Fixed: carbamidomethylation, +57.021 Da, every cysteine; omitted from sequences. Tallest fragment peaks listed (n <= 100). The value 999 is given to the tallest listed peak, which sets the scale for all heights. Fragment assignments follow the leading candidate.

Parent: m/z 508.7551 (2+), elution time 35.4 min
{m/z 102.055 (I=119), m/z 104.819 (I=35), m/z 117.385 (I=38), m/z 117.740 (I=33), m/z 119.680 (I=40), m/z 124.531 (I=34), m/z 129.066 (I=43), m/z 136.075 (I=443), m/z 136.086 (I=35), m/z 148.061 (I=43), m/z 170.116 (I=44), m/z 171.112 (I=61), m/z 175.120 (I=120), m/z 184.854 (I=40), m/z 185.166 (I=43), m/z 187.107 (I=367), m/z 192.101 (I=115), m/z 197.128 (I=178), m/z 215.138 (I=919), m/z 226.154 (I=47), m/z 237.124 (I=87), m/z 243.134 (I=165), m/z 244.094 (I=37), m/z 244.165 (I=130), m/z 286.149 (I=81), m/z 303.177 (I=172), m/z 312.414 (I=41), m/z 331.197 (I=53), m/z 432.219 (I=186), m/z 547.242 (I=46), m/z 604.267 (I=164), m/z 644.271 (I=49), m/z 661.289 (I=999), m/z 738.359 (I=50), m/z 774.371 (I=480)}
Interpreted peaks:
mz,ion
102.055,a1
171.112,int IG
175.120,y1
215.138,a2
243.134,b2
286.149,y2-NH3
303.177,y2
432.219,y3
547.242,y4
604.267,y5
661.289,y6
774.371,y7
Proposed peptide: EIIGGDEQR
Confidence: 99%
Calculated mass: 1015.4934 Da | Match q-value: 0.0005 | Protein: DNA topoisomerase 1 (topA, A0ABR9Z524) | Position in protein: 132-140 | Measured neutral mass: 1015.496 Da | Order taken from the database: E1-I2

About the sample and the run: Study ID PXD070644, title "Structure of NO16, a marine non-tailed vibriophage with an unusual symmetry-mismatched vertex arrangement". The study's record names Vibrio anguillarum and Elsinorevirus NO16. Conditions of this sample: strain: NO16; material: purified virions; extract: S-Trap trypsin digestion; genome: MH730557. Protease used: trypsin. Instrument: Orbitrap Exploris 240 (fragmentation by HCD).